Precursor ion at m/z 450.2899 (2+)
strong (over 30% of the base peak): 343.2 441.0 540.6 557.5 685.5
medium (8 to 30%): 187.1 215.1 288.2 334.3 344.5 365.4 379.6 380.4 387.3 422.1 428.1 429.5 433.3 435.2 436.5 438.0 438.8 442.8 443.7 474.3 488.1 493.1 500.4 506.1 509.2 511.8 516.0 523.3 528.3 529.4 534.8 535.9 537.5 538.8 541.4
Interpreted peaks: b2 at 215.1 | y2 at 288.2 | b3 at 343.2 | y3 at 387.3 | p-H2O²⁺ at 441.0 | y4 at 500.4 | y5 at 557.5 | y6 at 685.5
Proposed peptide: TLQGIVIR
Estimated confidence: 98%
Not ruled out: -
Monoisotopic mass: 898.5600 Da
Mass error: +5.8 ppm
Share of listed intensity explained: 44%
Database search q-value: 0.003
Protein match: Small ribosomal subunit protein uS17 (rpsQ, Q4AAE9)
Order not shown by the fragments: T1-L2, I7-R8

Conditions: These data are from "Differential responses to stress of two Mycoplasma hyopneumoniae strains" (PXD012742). The study's record names Mesomycoplasma hyopneumoniae J and Mesomycoplasma hyopneumoniae 7448. The sample was digested using trypsin. Acquired on LTQ Orbitrap Elite with CID. Expect fragment mass errors of up to 0.5 m/z.